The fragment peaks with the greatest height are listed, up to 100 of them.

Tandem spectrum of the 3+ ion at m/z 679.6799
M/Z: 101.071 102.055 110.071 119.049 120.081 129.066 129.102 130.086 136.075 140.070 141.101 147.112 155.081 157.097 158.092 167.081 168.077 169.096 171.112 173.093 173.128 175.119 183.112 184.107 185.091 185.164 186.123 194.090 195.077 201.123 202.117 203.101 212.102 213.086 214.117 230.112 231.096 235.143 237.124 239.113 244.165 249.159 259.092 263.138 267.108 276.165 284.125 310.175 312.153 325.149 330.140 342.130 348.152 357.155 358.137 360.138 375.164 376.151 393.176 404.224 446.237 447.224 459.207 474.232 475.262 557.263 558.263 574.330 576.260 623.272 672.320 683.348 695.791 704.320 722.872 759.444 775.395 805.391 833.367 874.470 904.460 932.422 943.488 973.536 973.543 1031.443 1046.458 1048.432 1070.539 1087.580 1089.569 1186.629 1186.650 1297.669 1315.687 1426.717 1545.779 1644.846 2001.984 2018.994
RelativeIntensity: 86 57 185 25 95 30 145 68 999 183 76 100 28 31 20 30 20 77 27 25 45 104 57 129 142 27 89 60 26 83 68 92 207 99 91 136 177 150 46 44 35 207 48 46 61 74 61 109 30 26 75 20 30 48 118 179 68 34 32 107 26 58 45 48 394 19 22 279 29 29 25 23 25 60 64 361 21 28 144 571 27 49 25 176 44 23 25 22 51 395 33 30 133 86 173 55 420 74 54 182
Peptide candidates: {"QTYVTEEVNVDK[Carbamidomethyl]VAQTR": 0.90}
Modifications: carbamidomethylation on K12 | Calculated monoisotopic mass: 2036.0174 Da | Precursor mass error: +0.2 ppm | Measured neutral mass: 2036.018 Da | Order not shown by the fragments: Q1-T2
Peaks accounted for:
* 175.119 = y1
* 276.165 = y2
* 404.224 = y3
* 475.262 = y4
* 574.330 = y5
* 759.444 = y6
* 874.470 = y7
* 973.543 = y8
* 1087.580 = y9
* 1186.650 = y10
* 1315.687 = y11
* 722.872 = y12²⁺
* 1545.779 = y13
* 1644.846 = y14
* 904.460 = y15²⁺
* 230.112 = b2
* 393.176 = b3
* 158.092 = y1-NH3
* 1297.669 = y11-H2O
* 1426.717 = y12-H2O
* 212.102 = b2-H2O
* 213.086 = b2-NH3
* 375.164 = b3-H2O
* 376.151 = b3-NH3
* 474.232 = b4-H2O
* 576.260 = b5-NH3
* 704.320 = b6-H2O
* 833.367 = b7-H2O
* 101.071 = a1
* 202.117 = a2
* 171.112 = int(VA)
* 173.128 = int(VT-CO)
* 183.112 = int(VT-H2O)
* 186.123 = int(VN-CO)
* 201.123 = int(VT)
* 203.101 = int(TE-CO)
* 214.117 = int(VN)
* 231.096 = int(TE)
* 235.143 = int(YV-CO)
* 259.092 = int(EE)
* 263.138 = int(YV)
* 342.130 = int(TEE-H2O)
* 360.138 = int(TEE)
* 459.207 = int(VTEE)
* 102.055 = Imm-E
* 136.075 = Imm-Y

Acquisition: Enzyme: trypsin. The mass spectrometer used for acquisition was Q Exactive. Processing: isotope clusters collapsed and converted to charge 1; other peaks left as measured.